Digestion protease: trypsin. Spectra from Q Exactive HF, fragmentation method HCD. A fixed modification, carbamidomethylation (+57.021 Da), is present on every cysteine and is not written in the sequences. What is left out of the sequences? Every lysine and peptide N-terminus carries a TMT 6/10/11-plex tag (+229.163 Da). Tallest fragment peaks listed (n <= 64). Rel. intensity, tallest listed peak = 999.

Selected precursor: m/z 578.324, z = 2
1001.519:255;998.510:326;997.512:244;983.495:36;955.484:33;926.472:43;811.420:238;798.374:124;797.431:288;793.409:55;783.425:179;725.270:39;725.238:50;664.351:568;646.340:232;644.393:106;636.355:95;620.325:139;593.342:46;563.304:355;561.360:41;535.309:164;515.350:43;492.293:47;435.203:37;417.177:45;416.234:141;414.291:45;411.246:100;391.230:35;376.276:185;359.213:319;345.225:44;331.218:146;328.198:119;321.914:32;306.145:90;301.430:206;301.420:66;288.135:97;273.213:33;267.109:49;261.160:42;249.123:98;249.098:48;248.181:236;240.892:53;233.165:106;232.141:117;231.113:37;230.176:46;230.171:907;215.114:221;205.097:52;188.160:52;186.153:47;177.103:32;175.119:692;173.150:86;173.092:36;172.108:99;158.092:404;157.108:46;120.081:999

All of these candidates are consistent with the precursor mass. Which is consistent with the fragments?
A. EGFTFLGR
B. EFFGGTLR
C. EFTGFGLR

Final answer: A, EGFTFLGR. Matched b and y fragment ions: 11 for A, 3 for B and 7 for C.

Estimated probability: 0.99
Fragment assignments:
120.081  immonium F
157.108  y1-H2O
158.092  y1-NH3
175.119  y1
177.103  internal GF-CO
205.097  internal GF
215.114  y2-NH3
230.171  whole tag
231.113  internal FT-H2O
232.141  y2
233.165  internal FL-CO
249.123  internal FT
261.160  internal FL
288.135  internal GFT-H2O
306.145  internal GFT
328.198  y3-NH3
331.218  a1
345.225  y3
359.213  b1
416.234  b2
492.293  y4
535.309  a3
563.304  b3
593.342  y5
636.355  a4
646.340  b4-H2O
664.351  b4
783.425  a5
793.409  b5-H2O
797.431  y7
811.420  b5